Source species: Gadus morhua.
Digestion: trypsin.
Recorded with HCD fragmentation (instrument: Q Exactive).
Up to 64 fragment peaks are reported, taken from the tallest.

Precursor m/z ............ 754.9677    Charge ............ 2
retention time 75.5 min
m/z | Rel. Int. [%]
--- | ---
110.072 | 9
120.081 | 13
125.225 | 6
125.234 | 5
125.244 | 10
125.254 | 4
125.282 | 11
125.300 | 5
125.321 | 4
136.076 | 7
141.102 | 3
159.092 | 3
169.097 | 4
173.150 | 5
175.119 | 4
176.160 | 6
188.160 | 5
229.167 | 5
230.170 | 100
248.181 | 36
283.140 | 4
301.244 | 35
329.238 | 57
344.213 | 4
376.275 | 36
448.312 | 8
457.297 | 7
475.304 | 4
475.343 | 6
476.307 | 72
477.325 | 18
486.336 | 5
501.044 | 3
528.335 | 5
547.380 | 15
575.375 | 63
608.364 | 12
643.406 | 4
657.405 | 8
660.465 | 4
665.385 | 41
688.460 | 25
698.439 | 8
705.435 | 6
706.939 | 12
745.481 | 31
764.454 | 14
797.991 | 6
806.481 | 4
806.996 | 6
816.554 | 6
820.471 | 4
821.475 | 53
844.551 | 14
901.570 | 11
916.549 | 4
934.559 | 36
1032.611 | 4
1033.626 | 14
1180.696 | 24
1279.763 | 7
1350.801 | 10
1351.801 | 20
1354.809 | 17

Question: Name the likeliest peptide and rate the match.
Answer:
1. (tmt)-VFVIGVGMTK(tmt) | 0.99

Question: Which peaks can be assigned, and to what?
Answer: 376.275: y1; 477.325: y2; 608.364: y3; 665.385: y4; 764.454: y5; 821.475: y6; 934.559: y7; 1033.626: y8; 1180.696: y9; 329.238: b1; 476.307: b2; 575.375: b3; 688.460: b4; 745.481: b5; 844.551: b6; 901.570: b7; 1032.611: b8; 916.549: y7-H2O; 301.244: a1; 448.312: a2; 547.380: a3; 660.465: a4; 816.554: a6; 120.081: Imm-F; 230.170: whole tag

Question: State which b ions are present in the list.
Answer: b1, b2, b3, b4, b5, b6, b7 and b8.

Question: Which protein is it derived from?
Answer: Sterol carrier protein 2 (scp2a, A0A8C5AW63), residues 27 to 36.

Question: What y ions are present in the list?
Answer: y1, y2, y3, y4, y5, y6, y7, y8 and y9.

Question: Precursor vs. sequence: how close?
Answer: The error is +0.4 ppm, given a calculated m/z of 754.9674.